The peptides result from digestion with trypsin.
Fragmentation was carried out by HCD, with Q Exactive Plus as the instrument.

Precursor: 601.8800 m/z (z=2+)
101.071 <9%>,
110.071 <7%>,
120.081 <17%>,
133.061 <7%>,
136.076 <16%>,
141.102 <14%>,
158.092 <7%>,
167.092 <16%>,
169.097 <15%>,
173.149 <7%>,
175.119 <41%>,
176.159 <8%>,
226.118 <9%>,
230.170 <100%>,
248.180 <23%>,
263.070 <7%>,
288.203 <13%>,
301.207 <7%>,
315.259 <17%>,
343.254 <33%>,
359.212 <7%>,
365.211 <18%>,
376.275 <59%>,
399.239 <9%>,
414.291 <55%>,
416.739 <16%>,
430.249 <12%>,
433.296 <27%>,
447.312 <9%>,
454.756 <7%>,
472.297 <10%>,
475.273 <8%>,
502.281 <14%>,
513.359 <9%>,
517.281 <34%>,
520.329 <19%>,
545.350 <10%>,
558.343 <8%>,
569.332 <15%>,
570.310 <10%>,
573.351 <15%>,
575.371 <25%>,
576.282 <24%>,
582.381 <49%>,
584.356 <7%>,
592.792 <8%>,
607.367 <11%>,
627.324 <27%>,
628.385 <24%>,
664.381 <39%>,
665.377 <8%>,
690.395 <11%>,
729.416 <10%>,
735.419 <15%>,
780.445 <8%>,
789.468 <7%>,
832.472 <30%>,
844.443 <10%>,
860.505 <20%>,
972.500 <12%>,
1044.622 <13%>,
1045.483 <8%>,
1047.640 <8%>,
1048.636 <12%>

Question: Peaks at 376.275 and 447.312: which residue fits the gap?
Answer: The residue mass of alanine (A) is 71.037, which matches the gap of 71.037.

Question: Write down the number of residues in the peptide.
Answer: Its length is 7 residues.

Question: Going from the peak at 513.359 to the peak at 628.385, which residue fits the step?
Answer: Delta = 115.026; match: aspartate (D) (residue mass 115.027).

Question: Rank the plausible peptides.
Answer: [TMT6plex]-IAVDQAK[TMT6plex] [99%]

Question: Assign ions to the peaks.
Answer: 101.071: Q immonium, 230.170: intact tag, 315.259: a1, 343.254: b1, 376.275: y1, 414.291: b2, 447.312: y2, 513.359: b3, 558.343: y3-NH3, 575.371: y3, 628.385: b4, 690.395: y4, 789.468: y5, 860.505: y6

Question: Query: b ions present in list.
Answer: b1, b2, b3 and b4.

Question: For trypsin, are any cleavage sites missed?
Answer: No missed cleavages.

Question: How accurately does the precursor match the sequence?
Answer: A theoretical m/z of 601.8791 puts the error at +1.5 ppm.

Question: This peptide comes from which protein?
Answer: Sporulation related domain-containing protein (E8L03_08030, A0ABX6NE49), residues 351 to 357 (other genes whose proteins hold it: 1).